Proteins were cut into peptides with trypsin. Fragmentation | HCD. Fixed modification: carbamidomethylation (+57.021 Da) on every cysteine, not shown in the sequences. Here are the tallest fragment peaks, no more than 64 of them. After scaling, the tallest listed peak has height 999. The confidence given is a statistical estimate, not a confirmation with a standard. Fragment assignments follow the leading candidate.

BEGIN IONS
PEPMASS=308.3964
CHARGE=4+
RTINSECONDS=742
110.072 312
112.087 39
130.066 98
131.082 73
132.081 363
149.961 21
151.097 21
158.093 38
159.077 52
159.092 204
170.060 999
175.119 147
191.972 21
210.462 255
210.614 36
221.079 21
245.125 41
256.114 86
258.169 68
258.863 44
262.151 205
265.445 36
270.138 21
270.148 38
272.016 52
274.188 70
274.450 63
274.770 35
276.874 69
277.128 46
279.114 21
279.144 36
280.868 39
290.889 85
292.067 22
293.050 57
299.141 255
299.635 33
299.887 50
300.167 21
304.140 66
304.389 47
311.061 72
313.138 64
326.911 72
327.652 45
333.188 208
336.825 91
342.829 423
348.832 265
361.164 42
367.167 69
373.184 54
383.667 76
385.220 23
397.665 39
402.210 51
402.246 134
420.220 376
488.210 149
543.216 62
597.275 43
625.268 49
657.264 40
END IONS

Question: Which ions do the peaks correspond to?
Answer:
* 175.119 = y(1)
* 262.151 = y(2)
* 333.188 = y(3)
* 420.220 = y(4)
* 210.614 = y(4)++
* 279.144 = y(5)++
* 348.832 = y(9)+++
* 158.093 = y(1)-NH3
* 245.125 = y(2)-NH3
* 402.210 = y(4)-H2O
* 270.138 = y(5)-H2O++
* 327.652 = y(6)-H2O++
* 657.264 = b(5)-NH3
* 397.665 = b(6)-NH3++
* 304.140 = p-NH3++++
* 373.184 = int. TRD
* 488.210 = int. TRDD
* 110.072 = immonium H
* 112.087 = immonium R-NH3
* 159.092 = immonium W
* 304.389 = p-NH3++++ 13C

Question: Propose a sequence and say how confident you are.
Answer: WTRDDHSASR
Estimated probability: 0.99

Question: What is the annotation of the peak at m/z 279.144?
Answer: m/z 279.144 represents y(5)++, namely the last 5 residues (HSASR), charge 2+.

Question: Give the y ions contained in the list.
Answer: y1, y2, y3, y4, y5 and y9.